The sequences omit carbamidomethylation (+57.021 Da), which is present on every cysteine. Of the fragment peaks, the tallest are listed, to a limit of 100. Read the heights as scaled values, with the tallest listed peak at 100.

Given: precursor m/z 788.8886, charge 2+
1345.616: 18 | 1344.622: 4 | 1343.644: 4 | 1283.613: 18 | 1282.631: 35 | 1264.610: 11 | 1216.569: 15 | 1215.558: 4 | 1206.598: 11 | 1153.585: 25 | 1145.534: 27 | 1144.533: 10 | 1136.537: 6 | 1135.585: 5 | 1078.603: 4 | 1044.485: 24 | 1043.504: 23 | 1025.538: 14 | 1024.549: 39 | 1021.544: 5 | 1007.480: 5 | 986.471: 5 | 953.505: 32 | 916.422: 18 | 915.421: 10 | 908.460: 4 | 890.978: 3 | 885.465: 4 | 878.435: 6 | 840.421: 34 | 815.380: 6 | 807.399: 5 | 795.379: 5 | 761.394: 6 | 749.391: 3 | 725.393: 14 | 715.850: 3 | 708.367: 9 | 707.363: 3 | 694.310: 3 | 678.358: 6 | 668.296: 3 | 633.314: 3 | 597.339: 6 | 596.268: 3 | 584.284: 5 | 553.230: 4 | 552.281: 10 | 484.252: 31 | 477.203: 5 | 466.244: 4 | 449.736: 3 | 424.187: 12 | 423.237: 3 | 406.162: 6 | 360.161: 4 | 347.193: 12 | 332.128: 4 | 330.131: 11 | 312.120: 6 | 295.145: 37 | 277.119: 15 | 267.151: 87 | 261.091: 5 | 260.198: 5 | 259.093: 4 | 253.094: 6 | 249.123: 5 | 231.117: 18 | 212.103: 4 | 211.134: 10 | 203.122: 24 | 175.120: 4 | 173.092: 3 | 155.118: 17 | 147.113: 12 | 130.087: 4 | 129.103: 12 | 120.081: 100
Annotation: 147.113: y1, 347.193: y3, 484.252: y4, 597.339: y5, 725.393: y6, 840.421: y7, 953.505: y8, 1024.549: y9, 1153.585: y10, 1282.631: y11, 295.145: b2, 424.187: b3, 553.230: b4, 129.103: y1-H2O, 130.087: y1-NH3, 466.244: y4-H2O, 708.367: y6-NH3, 1135.585: y10-H2O, 1264.610: y11-H2O, 1283.613: b11-H2O, 267.151: a2, 249.123: FE-CO internal, 259.093: EE internal, 277.119: FE internal, 312.120: EEA-H2O internal, 330.131: EEA internal, 406.162: FEE internal, 120.081: F immonium
Match: FFEEAIDQLHAEK (0.99)
Modifications: none | Mass error: +3.6 ppm | Bond coverage: 10 of 12 | Source protein: 5-aminolevulinate synthase (hemA, Q57F39) | Position in protein: 6-18 | Species: Brucella abortus | Order not shown by the fragments: A11-E12
Apparently also in the isolation window: LFHDAPNILHYGTPNEGVEIK (3+, m/z 788.74): 260.198: y2, 584.284: b5, 795.379: b7, 885.465: y8, 908.460: b8, 1021.544: b9, 1206.598: y11

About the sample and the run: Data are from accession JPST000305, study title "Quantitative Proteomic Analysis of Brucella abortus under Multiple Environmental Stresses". This one is from Brucella abortus. Experimental condition: strain: 104-M; material: cells. Protease for the digest: trypsin. Analysis was carried out on Q Exactive.